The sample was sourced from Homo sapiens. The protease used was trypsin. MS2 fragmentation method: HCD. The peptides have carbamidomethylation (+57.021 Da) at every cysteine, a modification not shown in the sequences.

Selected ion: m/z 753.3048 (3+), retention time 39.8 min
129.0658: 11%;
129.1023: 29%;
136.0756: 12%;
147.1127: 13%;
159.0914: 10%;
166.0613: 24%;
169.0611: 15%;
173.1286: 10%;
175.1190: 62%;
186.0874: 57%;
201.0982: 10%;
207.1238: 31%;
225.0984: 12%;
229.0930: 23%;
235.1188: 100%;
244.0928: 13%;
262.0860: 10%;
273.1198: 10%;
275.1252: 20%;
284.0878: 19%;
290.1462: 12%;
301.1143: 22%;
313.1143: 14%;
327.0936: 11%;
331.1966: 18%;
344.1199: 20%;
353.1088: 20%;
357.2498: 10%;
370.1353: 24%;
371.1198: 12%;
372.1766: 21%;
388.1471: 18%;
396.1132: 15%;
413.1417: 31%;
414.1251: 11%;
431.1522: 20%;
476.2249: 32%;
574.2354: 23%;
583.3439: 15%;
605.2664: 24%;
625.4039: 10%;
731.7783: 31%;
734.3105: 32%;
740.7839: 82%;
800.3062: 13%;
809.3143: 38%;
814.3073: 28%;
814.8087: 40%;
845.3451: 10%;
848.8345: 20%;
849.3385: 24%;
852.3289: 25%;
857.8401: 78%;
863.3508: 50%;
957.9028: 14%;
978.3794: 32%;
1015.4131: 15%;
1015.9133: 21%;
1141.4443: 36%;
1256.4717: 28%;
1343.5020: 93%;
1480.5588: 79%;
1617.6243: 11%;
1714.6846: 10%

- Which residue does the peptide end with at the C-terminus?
  The residue is arginine (R).

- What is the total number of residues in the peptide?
  Number of residues: 18.

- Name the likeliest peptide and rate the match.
  (carb)-GQDSIPHHSDYDEEEWDR [99%]

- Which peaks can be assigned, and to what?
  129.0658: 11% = ?;
129.1023: 29% = ?;
136.0756: 12% = Imm-Y;
147.1127: 13% = ?;
159.0914: 10% = Imm-W;
166.0613: 24% = ?;
169.0611: 15% = ?;
173.1286: 10% = ?;
175.1190: 62% = y1;
186.0874: 57% = ?;
201.0982: 10% = a2;
207.1238: 31% = int. PH-CO;
225.0984: 12% = int. HS;
229.0930: 23% = b2;
235.1188: 100% = int. PH;
244.0928: 13% = int. QD;
262.0860: 10% = ?;
273.1198: 10% = y2-NH3;
275.1252: 20% = int. HH;
284.0878: 19% = ?;
290.1462: 12% = y2;
301.1143: 22% = ?;
313.1143: 14% = ?;
327.0936: 11% = b3-NH3;
331.1966: 18% = ?;
344.1199: 20% = b3;
353.1088: 20% = ?;
357.2498: 10% = ?;
370.1353: 24% = ?;
371.1198: 12% = ?;
372.1766: 21% = int. PHH;
388.1471: 18% = ?;
396.1132: 15% = ?;
413.1417: 31% = b4-H2O;
414.1251: 11% = b4-NH3;
431.1522: 20% = b4;
476.2249: 32% = y3;
574.2354: 23% = int. PHHSD;
583.3439: 15% = ?;
605.2664: 24% = y4;
625.4039: 10% = ?;
731.7783: 31% = y11-H2O++;
734.3105: 32% = y5;
740.7839: 82% = y11++;
800.3062: 13% = y12-H2O++;
809.3143: 38% = y12++;
814.3073: 28% = ?;
814.8087: 40% = ?;
845.3451: 10% = y6-H2O;
848.8345: 20% = y13-H2O++;
849.3385: 24% = y13-H2O++ M+1;
852.3289: 25% = ?;
857.8401: 78% = y13++;
863.3508: 50% = y6;
957.9028: 14% = y15++;
978.3794: 32% = y7;
1015.4131: 15% = y16++;
1015.9133: 21% = y16++ M+1;
1141.4443: 36% = y8;
1256.4717: 28% = y9;
1343.5020: 93% = y10;
1480.5588: 79% = y11;
1617.6243: 11% = y12;
1714.6846: 10% = y13

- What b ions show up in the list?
  b2, b3 and b4.